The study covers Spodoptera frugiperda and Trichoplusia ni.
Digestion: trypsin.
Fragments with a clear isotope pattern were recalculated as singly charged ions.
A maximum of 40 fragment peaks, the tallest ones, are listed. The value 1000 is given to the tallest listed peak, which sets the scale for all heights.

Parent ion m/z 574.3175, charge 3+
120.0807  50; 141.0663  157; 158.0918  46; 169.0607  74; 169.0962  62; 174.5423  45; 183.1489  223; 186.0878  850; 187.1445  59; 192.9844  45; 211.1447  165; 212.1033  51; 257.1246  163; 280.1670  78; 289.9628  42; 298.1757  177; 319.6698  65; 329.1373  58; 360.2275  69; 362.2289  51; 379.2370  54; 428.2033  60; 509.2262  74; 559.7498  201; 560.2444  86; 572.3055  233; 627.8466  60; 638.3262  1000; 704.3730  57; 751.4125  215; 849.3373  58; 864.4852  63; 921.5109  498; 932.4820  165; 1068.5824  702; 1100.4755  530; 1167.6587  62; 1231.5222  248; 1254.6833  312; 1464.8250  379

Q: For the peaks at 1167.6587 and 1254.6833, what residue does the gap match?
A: It works out to 87.0246, which fits serine (S) (residue mass 87.0320).

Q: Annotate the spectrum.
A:
y5 638.3262
y5++ 319.6698
y6 +L 751.4125
y7 +L 864.4852
y8 +G 921.5109
y9 +F 1068.5824
y10 +V 1167.6587
y11 +S 1254.6833
y11++ 627.8466
y13 +PL 1464.8250
b2 +AN 186.0878
b3 +A 257.1246
b2-NH3 169.0607
a2 158.0918
int(AP) 169.0962
int(PL-CO) 183.1489
int(PL) 211.1447
int(PLS-H2O) 280.1670
int(PLS) 298.1757
imm F 120.0807

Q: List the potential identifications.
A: ANAPLSVFGLLPHEQK
Probability correct: 99%

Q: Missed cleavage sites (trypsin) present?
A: Zero.